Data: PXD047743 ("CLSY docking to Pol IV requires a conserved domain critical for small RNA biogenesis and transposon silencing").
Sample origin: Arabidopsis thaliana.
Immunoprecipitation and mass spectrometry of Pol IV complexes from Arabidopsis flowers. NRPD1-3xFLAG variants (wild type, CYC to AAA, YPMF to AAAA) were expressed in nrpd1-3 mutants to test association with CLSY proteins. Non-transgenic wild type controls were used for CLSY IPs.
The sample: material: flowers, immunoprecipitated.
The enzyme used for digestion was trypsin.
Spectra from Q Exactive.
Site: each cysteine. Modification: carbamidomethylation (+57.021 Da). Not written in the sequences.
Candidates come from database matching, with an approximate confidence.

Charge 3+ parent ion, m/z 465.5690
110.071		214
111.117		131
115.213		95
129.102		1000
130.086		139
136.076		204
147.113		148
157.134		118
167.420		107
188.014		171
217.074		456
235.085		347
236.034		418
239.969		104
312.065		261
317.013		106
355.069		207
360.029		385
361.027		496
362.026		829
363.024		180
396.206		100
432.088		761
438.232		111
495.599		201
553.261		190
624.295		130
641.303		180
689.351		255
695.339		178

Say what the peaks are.
* 147.113 = y1 +K
* 438.232 = y3 +YQ
* 553.261 = y4 +D
* 624.295 = y5 +A
* 695.339 = y6 +A
* 641.303 = y12(2+)
* 129.102 = y1-H2O
* 130.086 = y1-NH3
* 157.134 = a2
* 136.076 = Imm-Y

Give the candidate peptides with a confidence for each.
IAKANSDAADYQK
Est. probability: 0.99

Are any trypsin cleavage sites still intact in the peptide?
Cleavage was missed after K3, for a total of 1.

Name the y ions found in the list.
y1, y3, y4, y5, y6 and y12.

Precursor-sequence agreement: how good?
m/z calculated: 465.5685. Resulting error: +1.0 ppm.

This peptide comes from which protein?
Small ribosomal subunit protein eS6z (RPS6A, O48549), residues 203 to 215 (not unique: other genes encoding it, 4).